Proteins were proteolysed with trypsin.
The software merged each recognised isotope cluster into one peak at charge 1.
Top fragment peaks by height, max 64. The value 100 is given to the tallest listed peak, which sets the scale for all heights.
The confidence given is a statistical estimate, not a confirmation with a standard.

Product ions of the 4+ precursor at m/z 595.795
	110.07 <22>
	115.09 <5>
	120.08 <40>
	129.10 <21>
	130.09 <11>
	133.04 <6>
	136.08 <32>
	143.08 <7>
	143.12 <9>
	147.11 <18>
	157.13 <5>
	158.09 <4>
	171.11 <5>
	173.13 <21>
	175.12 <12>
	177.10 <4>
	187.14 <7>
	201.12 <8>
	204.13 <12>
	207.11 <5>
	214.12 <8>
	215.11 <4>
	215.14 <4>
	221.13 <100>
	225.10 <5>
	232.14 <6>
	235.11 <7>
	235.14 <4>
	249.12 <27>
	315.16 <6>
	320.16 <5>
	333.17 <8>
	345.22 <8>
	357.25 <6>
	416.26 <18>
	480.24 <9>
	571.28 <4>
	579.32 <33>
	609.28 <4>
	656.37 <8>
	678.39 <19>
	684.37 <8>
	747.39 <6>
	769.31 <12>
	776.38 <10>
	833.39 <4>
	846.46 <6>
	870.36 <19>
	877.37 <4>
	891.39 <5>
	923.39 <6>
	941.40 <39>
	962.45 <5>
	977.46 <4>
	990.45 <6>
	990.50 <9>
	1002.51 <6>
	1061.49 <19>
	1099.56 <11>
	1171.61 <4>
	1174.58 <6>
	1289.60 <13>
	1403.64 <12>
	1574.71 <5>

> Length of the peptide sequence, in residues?
22 residues in total.

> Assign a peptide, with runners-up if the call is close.
VAC(cam)GQHHSLALDNNGQVYAIGR
Conf.: confident, 99%

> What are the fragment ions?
[(579.32, "y5"), (136.08, "imm. Y"), (110.07, "imm. H"), (1061.49, "b10"), (678.39, "y6"), (416.26, "y4"), (1289.60, "b12"), (175.12, "y1"), (1403.64, "b13"), (143.12, "a2"), (345.22, "y3"), (133.04, "imm. C(cam)"), (1174.58, "b11"), (990.45, "b9"), (232.14, "y2"), (171.11, "b2"), (1574.71, "b15"), (158.09, "y1-NH3"), (215.11, "y2-NH3"), (877.37, "b8")]

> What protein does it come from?
Regulator of chromosome condensation isoform X1 (LOC118276655, A0A9R0DF94, Spodoptera frugiperda), residues 308 to 329 (shared; other genes: 1).

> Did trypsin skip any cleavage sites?
None.

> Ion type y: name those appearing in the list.
y1, y2, y3, y4, y5 and y6.